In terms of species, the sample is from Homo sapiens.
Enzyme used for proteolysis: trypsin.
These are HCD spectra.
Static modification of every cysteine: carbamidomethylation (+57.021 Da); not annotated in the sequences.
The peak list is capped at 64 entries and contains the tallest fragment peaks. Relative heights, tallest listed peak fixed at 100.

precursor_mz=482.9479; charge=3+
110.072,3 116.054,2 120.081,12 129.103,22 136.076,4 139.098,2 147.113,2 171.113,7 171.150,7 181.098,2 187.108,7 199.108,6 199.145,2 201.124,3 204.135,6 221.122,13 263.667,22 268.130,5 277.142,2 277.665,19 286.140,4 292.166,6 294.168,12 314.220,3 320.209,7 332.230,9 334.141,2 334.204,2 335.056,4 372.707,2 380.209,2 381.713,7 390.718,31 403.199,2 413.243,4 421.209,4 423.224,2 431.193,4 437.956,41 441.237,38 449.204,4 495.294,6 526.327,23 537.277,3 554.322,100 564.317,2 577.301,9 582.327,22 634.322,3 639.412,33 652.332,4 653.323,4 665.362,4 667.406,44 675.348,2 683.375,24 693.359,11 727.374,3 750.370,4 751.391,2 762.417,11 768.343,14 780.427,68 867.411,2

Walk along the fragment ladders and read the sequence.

The precursor at m/z 482.9479, charge 3+, has a neutral mass of 1445.822 Da.

y ions in order from the C-terminus, measured from water plus a proton (19.018):
y1 147.113: +128.095 = K
y2 204.135: +57.022 = G
y3 332.230: +128.095 = K
y4 495.294: +163.064 = Y
y5 582.327: +87.033 = S
y6 683.375: +101.048 = T
y7 780.427: +97.052 = P
From the final y ion to the whole peptide (MH+): 666.40 = a stretch that the mass alone does not identify

b ions: N-terminus first, starting mass one proton (1.007):
b2 294.168: +293.161 = possibly H + R
b3 441.237: +147.069 = F
b4 554.322: +113.085 = L/I
b5 667.406: +113.084 = L/I

So far the sequence reads {293.161}FLLPTSYKGK, with masses in place of the unread parts. I and L are not distinguished.

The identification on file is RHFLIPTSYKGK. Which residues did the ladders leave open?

- RH: calculated 293.160, observed 293.161
Whole peptide: calculated 1445.814 Da, measured 1445.822.

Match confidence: 99%
What each peak is: 147.113: y_1 +K; 204.135: y_2 +G; 332.230: y_3 +K; 495.294: y_4 +Y; 582.327: y_5 +S; 683.375: y_6 +T; 780.427: y_7 +P; 390.718: y_7++; 294.168: b_2 +RH; 441.237: b_3 +F; 221.122: b_3++; 554.322: b_4 +L; 277.665: b_4++; 667.406: b_5 +I; 334.204: b_5++; 129.103: y_1-H2O; 187.108: y_2-NH3; 314.220: y_3-H2O; 564.317: y_5-H2O; 665.362: y_6-H2O; 762.417: y_7-H2O; 381.713: y_7-H2O++; 277.142: b_2-NH3; 423.224: b_3-H2O; 413.243: a_3; 526.327: a_4; 639.412: a_5; 171.113: internal-PT-CO; 181.098: internal-PT-H2O; 199.108: internal-PT; 268.130: internal-PTS-H2O; 286.140: internal-PTS; 292.166: internal-YK; 449.204: internal-PTSY; 577.301: internal-PTSYK; 634.322: internal-PTSYKG; 110.072: H immonium; 120.081: F immonium; 136.076: Y immonium